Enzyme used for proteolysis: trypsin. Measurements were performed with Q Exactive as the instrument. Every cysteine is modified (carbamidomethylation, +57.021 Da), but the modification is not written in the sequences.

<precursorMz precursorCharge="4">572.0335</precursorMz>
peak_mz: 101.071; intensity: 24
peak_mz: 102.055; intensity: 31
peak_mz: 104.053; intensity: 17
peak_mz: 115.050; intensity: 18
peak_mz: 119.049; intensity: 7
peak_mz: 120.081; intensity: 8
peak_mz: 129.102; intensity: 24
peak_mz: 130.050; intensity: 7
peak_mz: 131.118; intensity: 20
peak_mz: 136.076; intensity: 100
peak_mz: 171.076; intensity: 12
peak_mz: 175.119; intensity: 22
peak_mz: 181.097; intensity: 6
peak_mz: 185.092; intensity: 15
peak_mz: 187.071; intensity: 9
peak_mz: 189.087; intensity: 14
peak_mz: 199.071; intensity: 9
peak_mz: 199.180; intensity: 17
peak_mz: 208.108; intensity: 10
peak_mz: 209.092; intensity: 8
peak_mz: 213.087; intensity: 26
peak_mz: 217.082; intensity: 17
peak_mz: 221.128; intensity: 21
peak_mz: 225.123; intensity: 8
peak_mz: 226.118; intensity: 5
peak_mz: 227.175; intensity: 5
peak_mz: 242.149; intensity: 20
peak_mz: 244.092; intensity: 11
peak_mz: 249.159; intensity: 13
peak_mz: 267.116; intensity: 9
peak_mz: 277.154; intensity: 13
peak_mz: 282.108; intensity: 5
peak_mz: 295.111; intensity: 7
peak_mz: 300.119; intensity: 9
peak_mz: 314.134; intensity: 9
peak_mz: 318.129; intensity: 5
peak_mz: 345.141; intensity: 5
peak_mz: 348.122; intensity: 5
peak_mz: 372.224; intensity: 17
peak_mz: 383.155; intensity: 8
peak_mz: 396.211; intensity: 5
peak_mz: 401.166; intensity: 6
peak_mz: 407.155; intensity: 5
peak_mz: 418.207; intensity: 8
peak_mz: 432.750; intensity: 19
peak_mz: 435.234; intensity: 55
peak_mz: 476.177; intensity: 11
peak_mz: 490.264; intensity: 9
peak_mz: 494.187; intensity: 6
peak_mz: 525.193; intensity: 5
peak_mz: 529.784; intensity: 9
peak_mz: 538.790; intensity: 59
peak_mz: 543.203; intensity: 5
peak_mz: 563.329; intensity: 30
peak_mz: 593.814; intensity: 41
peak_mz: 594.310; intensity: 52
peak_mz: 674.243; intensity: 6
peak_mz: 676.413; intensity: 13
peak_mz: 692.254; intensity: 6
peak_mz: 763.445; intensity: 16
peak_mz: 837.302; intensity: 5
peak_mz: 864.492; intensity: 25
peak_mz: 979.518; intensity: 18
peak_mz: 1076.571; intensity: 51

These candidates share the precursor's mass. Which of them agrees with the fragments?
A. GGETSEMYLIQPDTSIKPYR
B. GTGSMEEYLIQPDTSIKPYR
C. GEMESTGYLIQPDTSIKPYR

A, GGETSEMYLIQPDTSIKPYR. The number of matched b and y ions is 15 for A, 12 for B and 13 for C.

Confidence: 99%
Ion assignments: imm. Q at 101.071, imm. E at 102.055, imm. M at 104.053, b2 at 115.050, imm. Y at 136.076, int. TS-H2O at 171.076, y1 at 175.119, int. PD-CO at 185.092, int. GE at 187.071, int. TS at 189.087, int. SE-H2O at 199.071, int. LI-CO at 199.180, int. PD at 213.087, int. SE at 217.082, int. QP at 226.118, int. LI at 227.175, int. IQ at 242.149, b3 at 244.092, int. YL-CO at 249.159, int. MY-CO at 267.116, int. YL at 277.154, int. MY at 295.111, int. ETS-H2O at 300.119, int. PDT at 314.134, int. ETS at 318.129, b4 at 345.141, int. SEM at 348.122, int. PDTS at 401.166, y3-NH3 at 418.207, y7(2+) at 432.750, y3 at 435.234, y8(2+) at 490.264, y9-H2O(2+) at 529.784, y9(2+) at 538.790, b6-H2O at 543.203, y4 at 563.329, y10-H2O(2+) at 593.814, y10-NH3(2+) at 594.310, b7-H2O at 674.243, y5 at 676.413, b7 at 692.254, y6 at 763.445, b8-H2O at 837.302, y7 at 864.492, y8 at 979.518, y9 at 1076.571